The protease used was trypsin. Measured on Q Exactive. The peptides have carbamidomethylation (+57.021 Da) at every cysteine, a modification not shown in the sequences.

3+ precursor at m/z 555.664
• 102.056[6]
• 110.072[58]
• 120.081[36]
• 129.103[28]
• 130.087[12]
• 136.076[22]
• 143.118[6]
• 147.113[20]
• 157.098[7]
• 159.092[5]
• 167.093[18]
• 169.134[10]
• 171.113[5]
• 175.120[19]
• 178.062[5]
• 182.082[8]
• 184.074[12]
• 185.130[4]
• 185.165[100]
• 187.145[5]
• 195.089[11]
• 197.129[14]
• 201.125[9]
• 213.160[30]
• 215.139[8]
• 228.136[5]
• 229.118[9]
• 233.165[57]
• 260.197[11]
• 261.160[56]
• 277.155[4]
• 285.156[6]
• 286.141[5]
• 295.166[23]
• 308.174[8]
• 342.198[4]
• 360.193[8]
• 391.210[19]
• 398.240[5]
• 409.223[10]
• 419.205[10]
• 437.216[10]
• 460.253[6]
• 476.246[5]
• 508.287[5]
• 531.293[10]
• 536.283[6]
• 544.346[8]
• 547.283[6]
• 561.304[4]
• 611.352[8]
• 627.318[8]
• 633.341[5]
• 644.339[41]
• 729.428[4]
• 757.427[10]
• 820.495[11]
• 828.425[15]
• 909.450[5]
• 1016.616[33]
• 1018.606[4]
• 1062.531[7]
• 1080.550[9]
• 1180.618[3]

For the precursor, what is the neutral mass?
The calculation (m/z − 1.00728) × 3 returns 1663.970 Da.

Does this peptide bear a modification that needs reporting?
No, there is none to report.

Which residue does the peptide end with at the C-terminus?
K, that is, lysine.

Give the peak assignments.
y1 147.113, y2 260.197, y3++ 187.145, y5 544.346, y7 820.495, y9 1016.616, b2 213.160, y1-H2O 129.103, y1-NH3 130.087, a2 185.165, internal LGN 285.156, internal LGH 308.174, internal PVY 360.193, internal GHPV 391.210, internal LGNI 398.240, internal ELGH 437.216, internal PVYLGN 644.339, immonium E 102.056, immonium H 110.072, immonium Y 136.076

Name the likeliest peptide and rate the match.
LVELGHPVYLGNIIK (confident, 99%)

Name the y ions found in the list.
y1, y2, y3, y5, y7 and y9.

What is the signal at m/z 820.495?
Peak at m/z 820.495, assigned y7: the last 7 residues (YLGNIIK), charge 1+.

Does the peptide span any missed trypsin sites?
It has none.

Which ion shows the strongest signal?
Ion: a2. m/z: 185.165. Corresponds to the first 2 residues (LV), charge 1+, minus CO.